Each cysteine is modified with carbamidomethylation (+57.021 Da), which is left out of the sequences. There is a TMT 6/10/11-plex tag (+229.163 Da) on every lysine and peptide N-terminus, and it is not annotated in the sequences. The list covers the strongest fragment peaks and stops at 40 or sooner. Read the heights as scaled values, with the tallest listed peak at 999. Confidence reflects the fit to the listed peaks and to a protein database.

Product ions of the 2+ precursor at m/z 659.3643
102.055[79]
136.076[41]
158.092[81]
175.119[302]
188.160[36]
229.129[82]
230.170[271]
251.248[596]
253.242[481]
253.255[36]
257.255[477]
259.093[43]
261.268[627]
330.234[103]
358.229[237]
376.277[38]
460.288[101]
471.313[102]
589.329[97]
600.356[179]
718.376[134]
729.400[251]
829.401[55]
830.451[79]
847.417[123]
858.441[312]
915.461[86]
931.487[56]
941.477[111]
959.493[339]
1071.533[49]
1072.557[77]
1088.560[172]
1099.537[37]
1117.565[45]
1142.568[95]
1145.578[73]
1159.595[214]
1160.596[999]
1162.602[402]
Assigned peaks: 102.055 (immonium E), 158.092 (y1-NH3), 175.119 (y1), 229.129 (y2-NH3), 230.170 (cleaved tag), 330.234 (a1), 358.229 (b1), 460.288 (y4), 471.313 (b2), 589.329 (y5), 600.356 (b3), 718.376 (y6), 729.400 (b4), 829.401 (y7-H2O), 830.451 (a5), 847.417 (y7), 858.441 (b5), 941.477 (b6-H2O), 959.493 (b6)
Rank 1: QLEEETLAR 99%
Mods: only the fixed ones; Chemical formula: C53[13C]4H97N14[15N]O20; Precursor mass error: +0.1 ppm; Intensity explained: 39%; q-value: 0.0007; Protein match: Lamin B (MGAL_10B030651, A0A8B6EC67); Position in protein: 201-209; Observed mass: 1316.714 Da; Residues whose order the peaks leave open: L7-A8

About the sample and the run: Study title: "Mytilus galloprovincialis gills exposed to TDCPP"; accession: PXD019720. The biological source of the sample is Mytilus galloprovincialis. Conditions of this sample: run type: fraction series; material: gills; mixed conditions: control, solvent control (acetone) and TDCPP 10 µg/L at 7 and 28 days; extract: high pH reversed-phase peptide fraction; fraction: fraction 1. The sample was digested using trypsin. The data come from LTQ Orbitrap Elite.